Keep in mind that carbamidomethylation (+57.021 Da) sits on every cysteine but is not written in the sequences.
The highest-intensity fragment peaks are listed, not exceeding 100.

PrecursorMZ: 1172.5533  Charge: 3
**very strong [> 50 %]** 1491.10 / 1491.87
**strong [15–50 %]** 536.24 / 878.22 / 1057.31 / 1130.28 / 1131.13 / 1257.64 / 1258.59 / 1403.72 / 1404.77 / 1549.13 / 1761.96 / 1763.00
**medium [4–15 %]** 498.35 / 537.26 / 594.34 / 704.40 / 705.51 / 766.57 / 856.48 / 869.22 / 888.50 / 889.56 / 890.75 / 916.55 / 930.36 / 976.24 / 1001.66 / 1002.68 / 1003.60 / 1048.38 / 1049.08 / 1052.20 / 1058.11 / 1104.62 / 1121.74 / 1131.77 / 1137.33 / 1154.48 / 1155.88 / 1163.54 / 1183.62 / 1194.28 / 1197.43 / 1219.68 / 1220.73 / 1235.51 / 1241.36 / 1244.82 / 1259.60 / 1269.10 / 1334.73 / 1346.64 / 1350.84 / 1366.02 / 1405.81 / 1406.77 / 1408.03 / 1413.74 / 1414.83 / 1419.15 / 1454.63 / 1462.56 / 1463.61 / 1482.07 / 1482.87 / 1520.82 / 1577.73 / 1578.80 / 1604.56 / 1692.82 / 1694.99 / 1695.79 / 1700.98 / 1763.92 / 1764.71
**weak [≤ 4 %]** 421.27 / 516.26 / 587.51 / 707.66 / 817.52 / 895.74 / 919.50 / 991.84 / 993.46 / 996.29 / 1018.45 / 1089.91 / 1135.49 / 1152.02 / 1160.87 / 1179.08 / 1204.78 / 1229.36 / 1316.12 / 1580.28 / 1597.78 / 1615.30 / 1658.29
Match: KYEDGPPELLDRPEDGWDGSEEIALSSVAGAGR - 0.99
Modified residues: none; Formula: C151H231N41O56; Error: -3.1 ppm; Explained intensity: 48%; Bond coverage: 13 of 32; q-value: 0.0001; Protein's organism: Trypanosoma brucei; Stretches of unproven order: K1-E3, P6-E8, L9-D11, P13-D15, G16-D18, S20-E22, S26-R33
Ions assigned:
1491.10: y29 2+
1057.31: b18 2+
1403.72: y15
1130.28: y22 2+
878.22: b15 2+
1404.77: y15 iso1
1763.00: y18 iso1
536.24: b4
1761.96: y18
1257.64: b11
1462.56: y28 2+
888.50: y10
704.40: y8
1413.74: b12 or y27 2+
889.56: y10 iso1
1001.66: y11
1002.68: y11 iso1
1052.20: y21 2+
537.26: b4 iso1
916.55: b8
705.51: y8 iso1
1346.64: y14
817.52: y9
421.27: b3

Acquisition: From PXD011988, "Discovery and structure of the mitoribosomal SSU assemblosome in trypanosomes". Sample: Trypanosoma brucei brucei TREU927. The sample: strain: TREU927; material: affinity-purified mitoribosomal small subunit assembly intermediate. Enzyme: trypsin. The mass spectrometer was LTQ Orbitrap Elite. The fragment scans are low resolution (about ±0.5 m/z).